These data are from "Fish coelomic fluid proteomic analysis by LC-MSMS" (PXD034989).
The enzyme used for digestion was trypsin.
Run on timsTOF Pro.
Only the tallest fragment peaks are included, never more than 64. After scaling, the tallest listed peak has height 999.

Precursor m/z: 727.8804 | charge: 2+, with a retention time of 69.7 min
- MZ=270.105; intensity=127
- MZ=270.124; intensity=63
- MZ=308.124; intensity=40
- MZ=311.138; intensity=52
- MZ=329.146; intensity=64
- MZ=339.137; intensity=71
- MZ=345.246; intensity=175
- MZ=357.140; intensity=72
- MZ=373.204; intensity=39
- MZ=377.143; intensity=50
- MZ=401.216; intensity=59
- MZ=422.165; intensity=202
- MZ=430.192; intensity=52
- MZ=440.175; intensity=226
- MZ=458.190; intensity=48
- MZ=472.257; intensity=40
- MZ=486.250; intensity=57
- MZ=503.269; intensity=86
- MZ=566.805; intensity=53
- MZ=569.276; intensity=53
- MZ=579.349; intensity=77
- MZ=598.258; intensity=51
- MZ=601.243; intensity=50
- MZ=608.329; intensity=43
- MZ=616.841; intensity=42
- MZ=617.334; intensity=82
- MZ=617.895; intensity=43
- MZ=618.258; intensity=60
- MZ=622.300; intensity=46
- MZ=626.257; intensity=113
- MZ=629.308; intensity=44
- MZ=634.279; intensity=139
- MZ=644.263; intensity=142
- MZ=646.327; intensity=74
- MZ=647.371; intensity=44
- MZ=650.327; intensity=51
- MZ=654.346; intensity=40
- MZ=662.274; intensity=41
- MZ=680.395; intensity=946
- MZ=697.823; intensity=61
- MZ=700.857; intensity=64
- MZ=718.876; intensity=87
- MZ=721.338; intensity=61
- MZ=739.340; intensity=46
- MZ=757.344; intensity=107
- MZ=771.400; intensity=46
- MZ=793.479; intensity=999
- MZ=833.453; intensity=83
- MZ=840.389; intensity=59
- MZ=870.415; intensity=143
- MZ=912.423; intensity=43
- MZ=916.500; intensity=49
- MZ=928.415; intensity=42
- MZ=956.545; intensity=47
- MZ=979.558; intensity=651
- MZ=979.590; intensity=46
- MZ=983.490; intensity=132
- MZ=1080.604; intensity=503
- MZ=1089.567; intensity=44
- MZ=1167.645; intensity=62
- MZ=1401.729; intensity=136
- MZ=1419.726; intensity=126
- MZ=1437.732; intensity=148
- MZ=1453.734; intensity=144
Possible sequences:
* EGTSTWITAYVVK, probability 99%
Mods: none; Formula: C67H103N15O21; Theoretical neutral mass: 1453.7453 Da; Mass error: +0.7 ppm; Explained intensity: 56%; Backbone bonds with an ion: 7 of 12; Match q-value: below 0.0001; Precursor neutral mass: 1453.746 Da
Peak annotations: 345.246 y(3) +VVK, 579.349 y(5) +AY, 680.395 y(6) +T, 793.479 y(7) +I, 979.558 y(8) +W, 1080.604 y(9) +T, 1167.645 y(10) +S, 662.274 b(6), 654.346 y(12)-H2O^2+, 270.105 b(3)-H2O, 357.140 b(4)-H2O, 458.190 b(5)-H2O, 644.263 b(6)-H2O, 757.344 b(7)-H2O, 634.279 a(6), 718.876 p-H2O^2+, 401.216 internal TWI, 472.257 internal WITA